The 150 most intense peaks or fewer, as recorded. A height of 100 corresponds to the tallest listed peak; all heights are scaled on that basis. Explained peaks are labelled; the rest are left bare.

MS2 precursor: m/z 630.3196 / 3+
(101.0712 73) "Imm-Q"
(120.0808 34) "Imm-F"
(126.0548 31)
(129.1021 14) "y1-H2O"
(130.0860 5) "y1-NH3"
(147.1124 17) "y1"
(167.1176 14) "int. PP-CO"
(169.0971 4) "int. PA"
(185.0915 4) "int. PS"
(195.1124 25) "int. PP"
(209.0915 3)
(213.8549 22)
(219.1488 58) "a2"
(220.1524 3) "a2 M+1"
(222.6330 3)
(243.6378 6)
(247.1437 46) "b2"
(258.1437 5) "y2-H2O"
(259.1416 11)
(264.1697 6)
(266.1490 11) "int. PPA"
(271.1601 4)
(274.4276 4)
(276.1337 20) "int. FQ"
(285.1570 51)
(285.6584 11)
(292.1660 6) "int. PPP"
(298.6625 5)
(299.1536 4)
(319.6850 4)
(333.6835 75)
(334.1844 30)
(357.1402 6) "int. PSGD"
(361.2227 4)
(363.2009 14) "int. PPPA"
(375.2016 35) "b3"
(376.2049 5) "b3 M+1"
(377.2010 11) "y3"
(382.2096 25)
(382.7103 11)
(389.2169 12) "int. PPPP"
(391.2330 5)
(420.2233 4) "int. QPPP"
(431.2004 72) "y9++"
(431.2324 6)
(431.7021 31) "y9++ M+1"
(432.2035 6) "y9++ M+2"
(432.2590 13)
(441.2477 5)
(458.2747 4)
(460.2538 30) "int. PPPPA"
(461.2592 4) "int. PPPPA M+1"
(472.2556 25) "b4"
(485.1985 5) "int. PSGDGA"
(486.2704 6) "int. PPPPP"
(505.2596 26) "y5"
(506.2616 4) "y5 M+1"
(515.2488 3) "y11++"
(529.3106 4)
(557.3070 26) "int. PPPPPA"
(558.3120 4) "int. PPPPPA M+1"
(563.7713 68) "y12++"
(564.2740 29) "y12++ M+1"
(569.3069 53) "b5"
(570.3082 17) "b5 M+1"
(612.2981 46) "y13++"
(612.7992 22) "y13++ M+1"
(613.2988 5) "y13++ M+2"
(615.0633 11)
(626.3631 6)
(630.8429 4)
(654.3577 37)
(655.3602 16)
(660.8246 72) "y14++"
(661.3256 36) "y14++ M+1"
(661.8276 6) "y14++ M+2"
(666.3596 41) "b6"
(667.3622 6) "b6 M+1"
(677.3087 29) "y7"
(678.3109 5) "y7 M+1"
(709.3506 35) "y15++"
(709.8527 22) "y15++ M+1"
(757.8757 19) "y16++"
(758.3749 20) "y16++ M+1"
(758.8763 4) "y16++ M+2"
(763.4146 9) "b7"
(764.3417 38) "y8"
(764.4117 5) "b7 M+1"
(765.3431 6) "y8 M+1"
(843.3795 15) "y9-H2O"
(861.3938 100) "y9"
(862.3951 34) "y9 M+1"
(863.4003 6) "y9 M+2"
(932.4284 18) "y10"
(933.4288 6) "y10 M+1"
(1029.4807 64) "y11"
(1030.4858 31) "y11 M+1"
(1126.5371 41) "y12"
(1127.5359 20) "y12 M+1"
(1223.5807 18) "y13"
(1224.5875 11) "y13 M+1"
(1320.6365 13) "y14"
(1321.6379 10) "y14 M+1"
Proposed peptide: VFQPPPPPPAPSGDGATEK (0.99)
Molecular formula: C86H129N21O27
Intensity explained: 80%
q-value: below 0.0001
Source protein: Neurabin-2 (Ppp1r9b, Q6R891)
Protein positions: 250-268

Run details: Organism(s): Mus musculus. The sample: material: brain lysate; extract: RNA pulldown eluate (biotin elution). Enzyme: trypsin. Spectra were acquired on Q Exactive HF.